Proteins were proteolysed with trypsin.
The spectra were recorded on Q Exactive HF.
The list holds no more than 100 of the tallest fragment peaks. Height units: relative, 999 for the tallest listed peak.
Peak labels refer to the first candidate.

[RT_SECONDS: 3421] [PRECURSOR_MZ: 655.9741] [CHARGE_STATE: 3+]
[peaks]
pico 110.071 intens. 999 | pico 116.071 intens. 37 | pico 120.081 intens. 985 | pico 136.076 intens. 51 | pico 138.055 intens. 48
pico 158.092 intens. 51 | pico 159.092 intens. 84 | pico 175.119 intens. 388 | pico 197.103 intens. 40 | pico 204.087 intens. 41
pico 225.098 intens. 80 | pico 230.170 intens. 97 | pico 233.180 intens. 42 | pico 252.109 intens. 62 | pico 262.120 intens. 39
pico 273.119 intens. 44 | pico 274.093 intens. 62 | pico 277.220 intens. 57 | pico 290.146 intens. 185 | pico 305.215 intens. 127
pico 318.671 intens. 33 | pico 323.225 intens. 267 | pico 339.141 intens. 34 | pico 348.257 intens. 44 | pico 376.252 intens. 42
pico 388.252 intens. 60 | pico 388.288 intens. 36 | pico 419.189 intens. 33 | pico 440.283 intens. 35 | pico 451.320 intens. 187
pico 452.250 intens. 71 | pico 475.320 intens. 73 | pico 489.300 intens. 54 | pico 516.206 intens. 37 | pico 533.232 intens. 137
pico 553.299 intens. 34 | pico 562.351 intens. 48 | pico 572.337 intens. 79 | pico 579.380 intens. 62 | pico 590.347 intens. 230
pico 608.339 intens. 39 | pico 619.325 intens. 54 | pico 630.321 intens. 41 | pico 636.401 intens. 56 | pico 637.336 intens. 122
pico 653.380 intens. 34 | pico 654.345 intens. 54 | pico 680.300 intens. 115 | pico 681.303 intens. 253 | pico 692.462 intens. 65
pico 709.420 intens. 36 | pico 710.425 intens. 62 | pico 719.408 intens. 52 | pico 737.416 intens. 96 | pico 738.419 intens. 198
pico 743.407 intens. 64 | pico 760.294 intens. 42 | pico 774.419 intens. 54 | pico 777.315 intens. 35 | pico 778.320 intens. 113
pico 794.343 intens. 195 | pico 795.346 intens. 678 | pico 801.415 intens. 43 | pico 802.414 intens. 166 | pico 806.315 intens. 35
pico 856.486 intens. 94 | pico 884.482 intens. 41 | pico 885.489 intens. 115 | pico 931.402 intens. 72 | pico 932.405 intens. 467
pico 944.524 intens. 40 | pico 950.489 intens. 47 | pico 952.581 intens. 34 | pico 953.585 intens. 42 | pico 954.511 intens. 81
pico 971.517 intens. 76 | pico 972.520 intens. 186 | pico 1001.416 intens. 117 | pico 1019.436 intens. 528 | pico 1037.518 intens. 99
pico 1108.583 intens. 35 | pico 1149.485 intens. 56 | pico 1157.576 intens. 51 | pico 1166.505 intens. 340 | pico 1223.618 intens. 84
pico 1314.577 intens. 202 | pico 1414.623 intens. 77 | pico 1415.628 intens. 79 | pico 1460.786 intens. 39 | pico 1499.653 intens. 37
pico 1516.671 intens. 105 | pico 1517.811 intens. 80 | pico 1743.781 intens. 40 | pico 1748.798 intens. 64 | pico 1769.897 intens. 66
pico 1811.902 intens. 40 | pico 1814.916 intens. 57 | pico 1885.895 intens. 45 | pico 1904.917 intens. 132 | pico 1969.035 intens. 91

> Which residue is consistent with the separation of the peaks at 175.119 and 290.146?
Delta = 115.027; match: aspartate (D) (residue mass 115.027).

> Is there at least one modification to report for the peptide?
Yes, namely a TMTpro tag on the N-terminus and oxidation on M1.

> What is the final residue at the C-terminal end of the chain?
Arginine (R).

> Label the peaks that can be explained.
175.119 y1+ +R; 290.146 y2+ +D; 419.189 y3+ +E; 533.232 y4+ +N; 680.300 y5+ +F; 794.343 y6+ +N; 931.402 y7+ +H; 452.250 b1+ +(tmtpro)-M(ox); 553.299 b2+ +T; 654.345 b3+ +T; 801.415 b4+ +F; 158.092 y1-NH3+; 273.119 y2-NH3+; 516.206 y4-NH3+; 777.315 y6-NH3+; 1001.416 y8-NH3+; 489.300 b2-CH4SO+; 590.347 b3-CH4SO+; 737.416 b4-CH4SO+; 884.482 b5-CH4SO+; 971.517 b6-CH4SO+; 339.141 internal SHN; 110.071 imm(H); 120.081 imm(F); 305.215 intact tag

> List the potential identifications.
(tmtpro)-M(ox)TTFFSHNFNEDR (very strong)

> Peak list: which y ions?
y1, y2, y3, y4, y5, y6 and y7.

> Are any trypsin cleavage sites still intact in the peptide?
None were missed.